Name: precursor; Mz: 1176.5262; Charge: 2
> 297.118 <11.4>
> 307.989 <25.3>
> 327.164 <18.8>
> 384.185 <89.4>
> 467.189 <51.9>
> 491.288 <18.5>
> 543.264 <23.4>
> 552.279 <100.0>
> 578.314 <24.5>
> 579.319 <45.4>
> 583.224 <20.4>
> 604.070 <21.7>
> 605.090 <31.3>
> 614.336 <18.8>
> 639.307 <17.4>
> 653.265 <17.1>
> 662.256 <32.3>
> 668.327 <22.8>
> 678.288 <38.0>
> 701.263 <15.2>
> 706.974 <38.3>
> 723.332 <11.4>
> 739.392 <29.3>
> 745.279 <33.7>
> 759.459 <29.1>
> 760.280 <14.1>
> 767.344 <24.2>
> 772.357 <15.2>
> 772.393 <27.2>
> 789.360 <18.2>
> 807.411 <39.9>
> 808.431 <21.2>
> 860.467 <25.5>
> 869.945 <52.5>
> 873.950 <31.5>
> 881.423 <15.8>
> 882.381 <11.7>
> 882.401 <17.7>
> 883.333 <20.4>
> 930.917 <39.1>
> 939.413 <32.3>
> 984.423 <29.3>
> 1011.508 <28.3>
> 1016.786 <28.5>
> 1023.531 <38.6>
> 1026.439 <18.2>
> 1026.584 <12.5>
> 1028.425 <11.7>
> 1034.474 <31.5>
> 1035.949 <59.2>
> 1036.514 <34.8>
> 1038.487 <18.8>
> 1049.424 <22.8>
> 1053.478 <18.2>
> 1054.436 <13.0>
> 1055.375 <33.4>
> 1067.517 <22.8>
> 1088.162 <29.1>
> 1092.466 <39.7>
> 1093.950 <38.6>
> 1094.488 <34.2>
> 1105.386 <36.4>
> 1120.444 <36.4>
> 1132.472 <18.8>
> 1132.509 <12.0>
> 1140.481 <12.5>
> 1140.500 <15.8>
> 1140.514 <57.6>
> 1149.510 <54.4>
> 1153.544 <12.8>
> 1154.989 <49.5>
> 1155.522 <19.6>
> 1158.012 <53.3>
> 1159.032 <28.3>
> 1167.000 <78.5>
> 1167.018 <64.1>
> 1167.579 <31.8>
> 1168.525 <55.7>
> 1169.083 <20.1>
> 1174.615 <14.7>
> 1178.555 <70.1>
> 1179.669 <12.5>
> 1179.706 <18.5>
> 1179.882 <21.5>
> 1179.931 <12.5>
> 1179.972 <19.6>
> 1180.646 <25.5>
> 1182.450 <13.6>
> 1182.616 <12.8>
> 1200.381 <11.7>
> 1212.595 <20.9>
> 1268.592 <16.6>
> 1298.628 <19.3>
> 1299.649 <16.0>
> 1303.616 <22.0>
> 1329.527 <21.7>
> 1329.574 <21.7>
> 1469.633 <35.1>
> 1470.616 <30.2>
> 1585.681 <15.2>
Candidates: {"APNTPASGAN(deam)GDGSMSQTQSGSTVK picked at isotope +1": "very likely, 90%"}
Chemical formula: C92H151N29O41S
Bond coverage: 12 of 24
Protein: Protease 1 (P15636)
Precursor neutral mass: 2351.038 Da (M+1 peak)
Residues the ladder does not order: P2-T4, P5-A6, G8-N10, G13-S14, S16-Q17, T18-Q19, G21-K25
Identified fragments: y5 at 491.288, y6 at 578.314, y8 at 807.411, y11 at 1153.544, y15 at 1469.633, y21(2+) at 984.423, y24(2+) at 1140.500, b4 at 384.185, b6 at 552.279, b7 at 639.307, b10 at 882.401, b11 at 939.413, b12 at 1054.436, b15 at 1329.527, y22-17(2+) at 1026.439, parent-18(2+) at 1167.018, y6 iso1 at 579.319

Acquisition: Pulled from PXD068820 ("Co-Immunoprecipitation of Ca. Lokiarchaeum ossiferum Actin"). In terms of species, the sample is from Candidatus Lokiarchaeum ossiferum. Enzymatic digestion was performed using trypsin. Spectra were acquired on timsTOF HT.